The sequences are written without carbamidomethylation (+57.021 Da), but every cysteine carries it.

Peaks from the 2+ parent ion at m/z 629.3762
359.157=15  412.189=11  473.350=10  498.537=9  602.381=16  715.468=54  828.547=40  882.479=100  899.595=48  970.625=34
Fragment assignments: {"b4": 359.16, "b5-H2O": 412.19, "y4": 473.35, "y5": 602.38, "y6": 715.47, "y7": 828.55, "y8": 899.60, "y9": 970.63}
Sequence: ASEAAILEVVKK [99%]
Mods: none | Molecular formula: C56H100N14O18 | Explained intensity: 68% | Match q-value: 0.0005

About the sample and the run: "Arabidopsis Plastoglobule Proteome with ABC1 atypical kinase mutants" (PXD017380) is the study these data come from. The sample under study is from Arabidopsis thaliana. The study asks how loss of ABC1 atypical kinases changes the protein composition of chloroplast plastoglobules and thylakoids in Arabidopsis. Wild type and null mutants abc1k1, abc1k3 and abc1k6 were grown on soil, and plastoglobule and thylakoid proteins were separated on two gels (biological replicates). Each lane was cut into gel slices and analysed by label-free LC-MS/MS. The peptides result from digestion with trypsin. Data were collected on Q Exactive.